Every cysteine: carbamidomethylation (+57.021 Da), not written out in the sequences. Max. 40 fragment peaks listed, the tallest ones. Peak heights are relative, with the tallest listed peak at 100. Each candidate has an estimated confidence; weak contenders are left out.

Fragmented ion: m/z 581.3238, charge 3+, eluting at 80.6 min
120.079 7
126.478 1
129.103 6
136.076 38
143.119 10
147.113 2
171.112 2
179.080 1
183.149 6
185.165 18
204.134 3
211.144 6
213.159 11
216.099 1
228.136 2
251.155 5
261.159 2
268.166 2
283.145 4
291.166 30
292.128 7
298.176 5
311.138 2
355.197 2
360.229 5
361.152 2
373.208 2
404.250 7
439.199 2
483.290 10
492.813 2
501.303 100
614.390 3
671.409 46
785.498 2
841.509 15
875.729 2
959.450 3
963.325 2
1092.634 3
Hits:
1) VLFYQSYGIGIPLSGK | firm, 99%
Formula: C84H128N18O22 | Calculated mass: 1740.9451 Da | Precursor error: +2.6 ppm | Matched intensity: 95% | Bonds covered: 10 of 15 | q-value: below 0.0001 | Protein: FAD-binding PCMH-type domain-containing protein (SMACR_08015, A0A8S8ZRF8) | Position in protein: 323-338 | Protein's organism: Sordaria macrospora | Neutral mass: 1740.950 Da | Order not shown by the fragments: V1-L2, Y4-Y7, G8-I9
Assignments: {"imm(F)": 120.079, "y1-H2O": 129.103, "imm(Y)": 136.076, "int(GI-CO)": 143.119, "y1": 147.113, "int(GI)": 171.112, "int(IP-CO)": 183.149, "a2": 185.165, "y2": 204.134, "int(IP)": 211.144, "b2": 213.159, "int(QS)": 216.099, "int(GIG)": 228.136, "y5++": 251.155, "int(LF)": 261.159, "int(GIP)": 268.166, "int(FY-CO)": 283.145, "y3": 291.166, "int(YQ)": 292.128, "int(PLS)": 298.176, "int(FY)": 311.138, "int(PLSG)": 355.197, "b3": 360.229, "y4": 404.250, "int(FYQ)": 439.199, "y5-H2O": 483.290, "y5": 501.303, "y6": 614.390, "y7": 671.409, "y9": 841.509}

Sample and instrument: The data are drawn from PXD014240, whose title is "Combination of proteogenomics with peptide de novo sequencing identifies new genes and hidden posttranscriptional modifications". Source species: Sordaria macrospora. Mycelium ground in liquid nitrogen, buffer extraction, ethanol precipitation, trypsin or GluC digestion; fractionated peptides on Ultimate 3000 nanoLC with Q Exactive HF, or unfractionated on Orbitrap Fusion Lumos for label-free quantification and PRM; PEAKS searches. Recorded for this sample: strain: R19027 (wild type); genotype: wild type; genome: PRJNA391581; material: mycelium; time: 7 days; medium: BMM liquid medium; method: trypsin digestion, pH 8. Peptides were produced with trypsin as the protease.